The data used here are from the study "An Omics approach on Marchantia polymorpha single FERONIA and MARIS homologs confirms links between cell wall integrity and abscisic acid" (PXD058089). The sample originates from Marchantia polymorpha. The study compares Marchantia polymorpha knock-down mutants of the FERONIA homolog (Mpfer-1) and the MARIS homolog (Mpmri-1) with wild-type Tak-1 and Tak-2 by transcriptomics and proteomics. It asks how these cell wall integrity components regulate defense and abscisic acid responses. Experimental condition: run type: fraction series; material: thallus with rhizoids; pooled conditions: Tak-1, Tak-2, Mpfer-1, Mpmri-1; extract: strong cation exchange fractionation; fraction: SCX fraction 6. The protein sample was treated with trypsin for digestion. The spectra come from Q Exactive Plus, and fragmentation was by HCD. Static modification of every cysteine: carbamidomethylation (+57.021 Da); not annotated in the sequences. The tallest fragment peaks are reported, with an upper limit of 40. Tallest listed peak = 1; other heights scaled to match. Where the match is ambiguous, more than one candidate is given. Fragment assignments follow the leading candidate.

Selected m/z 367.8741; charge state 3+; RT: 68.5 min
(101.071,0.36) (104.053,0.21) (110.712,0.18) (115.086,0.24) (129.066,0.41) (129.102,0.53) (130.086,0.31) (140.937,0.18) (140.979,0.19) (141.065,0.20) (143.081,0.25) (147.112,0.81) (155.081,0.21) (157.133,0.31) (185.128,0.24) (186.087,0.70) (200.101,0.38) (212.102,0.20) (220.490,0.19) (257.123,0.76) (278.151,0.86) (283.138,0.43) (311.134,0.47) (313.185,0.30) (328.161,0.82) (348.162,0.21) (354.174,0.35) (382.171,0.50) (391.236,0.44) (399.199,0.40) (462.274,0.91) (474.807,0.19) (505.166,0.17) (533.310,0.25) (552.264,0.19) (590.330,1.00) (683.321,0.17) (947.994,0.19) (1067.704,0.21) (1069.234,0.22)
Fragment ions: {"147.112": "y1+", "278.151": "y2+", "391.236": "y3+", "462.274": "y4+", "533.310": "y5+", "590.330": "y6+", "186.087": "b2+", "257.123": "b3+", "328.161": "b4+", "399.199": "b5+", "129.102": "y1-H2O+", "130.086": "y1-NH3+", "311.134": "b4-NH3+", "382.171": "b5-NH3+", "101.071": "int GA-CO", "115.086": "int AA-CO", "129.066": "int GA", "143.081": "int AA", "157.133": "int AI-CO", "185.128": "int AI", "200.101": "int GAA", "313.185": "int AAIG", "104.053": "imm. M"}
Peptide call: ANAAAIGAALMK, very strong, 99%
Modifications: none | Molecular formula: C47H84N14O14S | Error: -0.7 ppm | Bond coverage: 10 of 11 | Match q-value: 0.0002 | Organism: Marchantia polymorpha | Measured neutral mass: 1100.600 Da